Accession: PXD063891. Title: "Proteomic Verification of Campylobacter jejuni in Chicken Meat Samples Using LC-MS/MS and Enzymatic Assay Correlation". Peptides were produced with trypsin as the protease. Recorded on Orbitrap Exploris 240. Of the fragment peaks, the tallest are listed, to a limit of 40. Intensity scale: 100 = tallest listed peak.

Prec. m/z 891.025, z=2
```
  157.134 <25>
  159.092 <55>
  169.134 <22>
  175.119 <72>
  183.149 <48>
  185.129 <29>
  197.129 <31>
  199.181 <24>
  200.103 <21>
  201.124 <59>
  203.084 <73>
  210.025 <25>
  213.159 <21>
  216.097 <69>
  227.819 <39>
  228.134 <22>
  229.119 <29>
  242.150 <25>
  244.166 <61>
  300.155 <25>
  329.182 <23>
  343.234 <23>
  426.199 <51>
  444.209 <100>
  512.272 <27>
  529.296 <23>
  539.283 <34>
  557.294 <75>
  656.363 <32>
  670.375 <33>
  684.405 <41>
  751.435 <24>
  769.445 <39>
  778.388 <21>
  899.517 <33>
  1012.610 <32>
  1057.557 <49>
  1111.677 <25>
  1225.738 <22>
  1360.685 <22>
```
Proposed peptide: SGALDIIVIDSVAALVPK
How sure: 0.99
Modified residues: none; Molecular formula: C81H141N19O25; Share of listed intensity explained: 61%; Bonds covered: 9 of 17; Observed mass: 1780.035 Da; Residues whose order the peaks leave open: S1-A3, D10-L15, P17-K18
Peak assignments:
```
  157.134 <25> internal AL-CO
  159.092 <55> unassigned
  169.134 <22> internal VP-CO
  175.119 <72> unassigned
  183.149 <48> unassigned
  185.129 <29> internal AL
  197.129 <31> internal VP
  199.181 <24> unassigned
  200.103 <21> unassigned
  201.124 <59> internal LD-CO
  203.084 <73> unassigned
  210.025 <25> unassigned
  213.159 <21> internal IV
  216.097 <69> b3
  227.819 <39> unassigned
  228.134 <22> unassigned
  229.119 <29> internal LD
  242.150 <25> internal GAL
  244.166 <61> y2
  300.155 <25> internal ALD
  329.182 <23> b4
  343.234 <23> y3
  426.199 <51> b5-H2O
  444.209 <100> b5
  512.272 <27> unassigned
  529.296 <23> a6
  539.283 <34> b6-H2O
  557.294 <75> b6
  656.363 <32> unassigned
  670.375 <33> b7
  684.405 <41> unassigned
  751.435 <24> b8-H2O
  769.445 <39> b8
  778.388 <21> unassigned
  899.517 <33> y9
  1012.610 <32> y10
  1057.557 <49> unassigned
  1111.677 <25> y11
  1225.738 <22> unassigned
  1360.685 <22> unassigned
```